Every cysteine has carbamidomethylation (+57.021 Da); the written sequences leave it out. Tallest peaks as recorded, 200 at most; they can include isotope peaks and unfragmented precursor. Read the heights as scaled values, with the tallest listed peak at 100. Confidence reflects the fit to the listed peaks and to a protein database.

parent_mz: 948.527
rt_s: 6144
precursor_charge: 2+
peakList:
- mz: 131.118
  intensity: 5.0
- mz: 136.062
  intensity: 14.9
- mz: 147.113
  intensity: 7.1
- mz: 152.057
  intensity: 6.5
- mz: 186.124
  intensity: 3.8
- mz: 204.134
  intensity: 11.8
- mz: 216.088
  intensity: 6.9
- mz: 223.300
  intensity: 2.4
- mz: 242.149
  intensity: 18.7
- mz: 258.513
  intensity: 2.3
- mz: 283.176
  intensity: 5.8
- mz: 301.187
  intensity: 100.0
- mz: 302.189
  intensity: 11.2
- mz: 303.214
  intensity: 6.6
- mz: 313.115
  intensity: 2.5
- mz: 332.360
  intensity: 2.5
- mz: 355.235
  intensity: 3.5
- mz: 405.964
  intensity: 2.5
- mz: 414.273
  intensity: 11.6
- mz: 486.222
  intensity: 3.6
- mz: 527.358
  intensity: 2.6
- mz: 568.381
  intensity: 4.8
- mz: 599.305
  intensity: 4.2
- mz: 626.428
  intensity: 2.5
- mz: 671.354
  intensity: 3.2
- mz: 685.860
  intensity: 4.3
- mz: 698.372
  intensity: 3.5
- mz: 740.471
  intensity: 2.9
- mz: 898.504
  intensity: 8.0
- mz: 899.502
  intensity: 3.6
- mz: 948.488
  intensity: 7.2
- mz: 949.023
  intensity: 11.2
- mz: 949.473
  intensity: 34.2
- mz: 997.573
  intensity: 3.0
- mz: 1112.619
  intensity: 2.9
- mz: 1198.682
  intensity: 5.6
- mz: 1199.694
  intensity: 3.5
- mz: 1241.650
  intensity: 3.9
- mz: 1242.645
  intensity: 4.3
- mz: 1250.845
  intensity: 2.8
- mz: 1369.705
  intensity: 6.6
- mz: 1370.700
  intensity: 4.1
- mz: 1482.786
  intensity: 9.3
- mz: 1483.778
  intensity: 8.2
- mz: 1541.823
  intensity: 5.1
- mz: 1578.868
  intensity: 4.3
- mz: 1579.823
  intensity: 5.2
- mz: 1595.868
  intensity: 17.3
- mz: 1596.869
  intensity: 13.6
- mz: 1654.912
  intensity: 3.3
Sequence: LQLEDVSENKNVIIPGK, secure
Intensity explained: 65%
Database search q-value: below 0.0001
Ion assignments: y1 at 147.113; y2 at 204.134; y3 at 301.187; y4 at 414.273; y5 at 527.358; y6 at 626.428; y7 at 740.471; y11 at 1198.682; y14 at 1541.823; y15 at 1654.912; b2 at 242.149; b3 at 355.235; b5 at 599.305; b6 at 698.372; b12 at 1369.705; b13 at 1482.786; b14 at 1595.868; y2-H2O at 186.124; y3-H2O at 283.176; b14-NH3 at 1578.868; int. QLED at 486.222; y3 13C at 302.189; y11 13C at 1199.694; b12 13C at 1370.700; b13 13C at 1483.778; b14 13C at 1596.869

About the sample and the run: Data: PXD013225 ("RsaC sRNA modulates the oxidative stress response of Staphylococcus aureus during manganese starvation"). Sample species: Staphylococcus aureus. Experimental condition: material: cytoplasmic proteins; method: label-free nanoLC-MS/MS. The digest was prepared with trypsin.